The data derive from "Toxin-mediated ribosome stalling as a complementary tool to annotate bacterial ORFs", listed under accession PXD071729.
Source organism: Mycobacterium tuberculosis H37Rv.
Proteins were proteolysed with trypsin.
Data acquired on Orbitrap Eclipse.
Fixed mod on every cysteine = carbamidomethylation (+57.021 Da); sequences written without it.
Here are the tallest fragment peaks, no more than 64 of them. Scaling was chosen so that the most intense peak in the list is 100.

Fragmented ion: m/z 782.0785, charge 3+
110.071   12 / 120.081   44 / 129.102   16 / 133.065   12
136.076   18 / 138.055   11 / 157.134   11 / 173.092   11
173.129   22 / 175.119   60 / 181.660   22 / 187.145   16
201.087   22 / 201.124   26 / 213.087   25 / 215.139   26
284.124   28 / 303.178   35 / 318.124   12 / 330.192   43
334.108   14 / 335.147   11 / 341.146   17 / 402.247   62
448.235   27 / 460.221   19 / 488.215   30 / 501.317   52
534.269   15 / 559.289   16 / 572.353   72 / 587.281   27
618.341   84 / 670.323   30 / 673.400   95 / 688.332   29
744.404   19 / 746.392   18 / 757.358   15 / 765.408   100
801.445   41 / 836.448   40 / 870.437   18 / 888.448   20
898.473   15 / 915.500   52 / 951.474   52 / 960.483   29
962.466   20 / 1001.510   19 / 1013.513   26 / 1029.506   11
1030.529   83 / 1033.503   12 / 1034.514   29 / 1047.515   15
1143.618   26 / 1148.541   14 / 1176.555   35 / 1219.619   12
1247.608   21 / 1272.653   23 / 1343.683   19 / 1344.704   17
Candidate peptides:
  ISPDAGFVTLAEIDNQTAVVQR (very strong)
Precursor mass error: +2.8 ppm; Share of listed intensity explained: 53%; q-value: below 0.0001; Source protein: Uncharacterized protein (Rv2342, P95238); Protein's organism: Mycobacterium tuberculosis; Measured neutral mass: 2343.214 Da
Fragment ions:
* 673.40 = y6
* 1030.53 = y9
* 572.35 = y5
* 402.25 = y3
* 175.12 = y1
* 501.32 = y4
* 915.50 = y8
* 120.08 = immonium F
* 303.18 = y2
* 670.32 = b7-H2O
* 488.22 = internal PDAGF
* 688.33 = b7
* 284.12 = internal PDA
* 587.28 = internal PDAGFV
* 201.12 = b2
* 1143.62 = y10
* 215.14 = internal TL
* 213.09 = internal PD
* 1272.65 = y11
* 173.13 = a2
* 201.09 = internal AE
* 888.45 = b9
* 1343.68 = y12
* 870.44 = b9-H2O
* 341.15 = internal PDAG
* 187.15 = internal TL-CO
* 898.47 = y8-NH3
* 173.09 = internal TA
Another precursor seems to contribute: VDYRPITDSEAM[Oxidation]DAFGLLCR, 3+, precursor 782.37. Ions: y2 335.15, y3 448.24, b4 534.27, y5 618.34, b6 744.40, y6 765.41, y7 836.45, y8 951.47, b8 960.48, b9 1047.52, b10 1176.56